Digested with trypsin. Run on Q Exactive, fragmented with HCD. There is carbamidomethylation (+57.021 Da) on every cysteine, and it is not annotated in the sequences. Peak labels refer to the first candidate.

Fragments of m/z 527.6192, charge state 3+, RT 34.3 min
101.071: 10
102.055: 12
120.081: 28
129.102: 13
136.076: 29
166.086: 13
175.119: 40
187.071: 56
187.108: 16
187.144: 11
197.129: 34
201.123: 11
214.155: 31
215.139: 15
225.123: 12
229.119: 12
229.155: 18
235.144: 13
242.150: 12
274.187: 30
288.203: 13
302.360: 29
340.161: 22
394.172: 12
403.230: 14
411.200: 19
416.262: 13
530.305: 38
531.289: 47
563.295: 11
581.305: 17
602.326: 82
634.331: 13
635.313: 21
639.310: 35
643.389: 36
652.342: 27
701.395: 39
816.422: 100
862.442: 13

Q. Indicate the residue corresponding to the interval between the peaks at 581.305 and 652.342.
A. Gap 71.037: alanine (A), residue mass 71.037.

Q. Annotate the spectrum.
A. 101.071 -> a1 | 102.055 -> E immonium | 175.119 -> y1 | 201.123 -> int. LD-CO | 214.155 -> a2 | 225.123 -> b2-NH3 | 229.119 -> int. LD | 242.150 -> b2 | 274.187 -> y2 | 340.161 -> int. PGAN | 403.230 -> y3 | 411.200 -> int. PGANA | 531.289 -> y4 | 563.295 -> b6-H2O | 581.305 -> b6 | 602.326 -> y5 | 634.331 -> b7-H2O | 635.313 -> b7-NH3 | 652.342 -> b7 | 701.395 -> y6 | 816.422 -> y7 | 862.442 -> b9-H2O

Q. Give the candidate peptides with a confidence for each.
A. QLPGANALDVAQEVR, 99%

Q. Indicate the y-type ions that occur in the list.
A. y1, y2, y3, y4, y5, y6 and y7.

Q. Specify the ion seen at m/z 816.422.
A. Peak m/z 816.422 -> y7: the last 7 residues (DVAQEVR), charge 1+.

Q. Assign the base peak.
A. The peak at m/z 816.422 comes from y7, that is, the last 7 residues (DVAQEVR), charge 1+.